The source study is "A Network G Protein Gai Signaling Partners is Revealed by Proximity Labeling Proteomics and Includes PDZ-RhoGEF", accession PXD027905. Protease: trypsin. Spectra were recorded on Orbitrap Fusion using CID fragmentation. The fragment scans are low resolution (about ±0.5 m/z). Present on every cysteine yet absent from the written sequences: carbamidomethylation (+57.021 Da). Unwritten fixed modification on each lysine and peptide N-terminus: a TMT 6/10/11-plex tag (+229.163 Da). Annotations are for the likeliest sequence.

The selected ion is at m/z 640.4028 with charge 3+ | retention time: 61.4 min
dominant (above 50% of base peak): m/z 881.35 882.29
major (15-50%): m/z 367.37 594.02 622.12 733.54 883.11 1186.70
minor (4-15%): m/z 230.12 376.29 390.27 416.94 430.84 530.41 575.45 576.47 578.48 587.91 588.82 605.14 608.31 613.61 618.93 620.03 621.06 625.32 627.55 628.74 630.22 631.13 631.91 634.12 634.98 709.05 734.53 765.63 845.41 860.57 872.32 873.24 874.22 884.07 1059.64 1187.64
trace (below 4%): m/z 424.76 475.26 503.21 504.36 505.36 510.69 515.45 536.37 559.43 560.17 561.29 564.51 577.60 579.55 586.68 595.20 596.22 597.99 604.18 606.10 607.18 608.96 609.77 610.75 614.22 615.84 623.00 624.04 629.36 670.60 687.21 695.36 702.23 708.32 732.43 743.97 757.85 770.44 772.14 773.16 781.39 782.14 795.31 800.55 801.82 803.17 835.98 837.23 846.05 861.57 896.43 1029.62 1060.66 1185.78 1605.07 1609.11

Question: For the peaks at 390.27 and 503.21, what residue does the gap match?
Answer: Gap 112.94: leucine or isoleucine (L/I), residue mass 113.08.

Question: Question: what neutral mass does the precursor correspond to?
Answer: 1918.187 Da; that is (m/z − 1.00728) times 3.

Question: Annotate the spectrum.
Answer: y1 +K (376.29) | y2 +K (733.54) | y2++ (367.37) | y5 +PND (1059.64) | y5++ (530.41) | y6++ +K (709.05) | y7++ +I (765.63) | b1 +C (390.27) | b2 +I (503.21) | b3 +K (860.57) | b3++ (430.84) | b6 +PND (1186.70) | b6++ (594.02) | y2 13C (734.53) | b3 13C (861.57) | y5 13C (1060.66) | b6 13C (1187.64)

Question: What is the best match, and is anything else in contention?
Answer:
- CIKPNDKK (high, 95%)

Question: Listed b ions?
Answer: b1, b2, b3 and b6.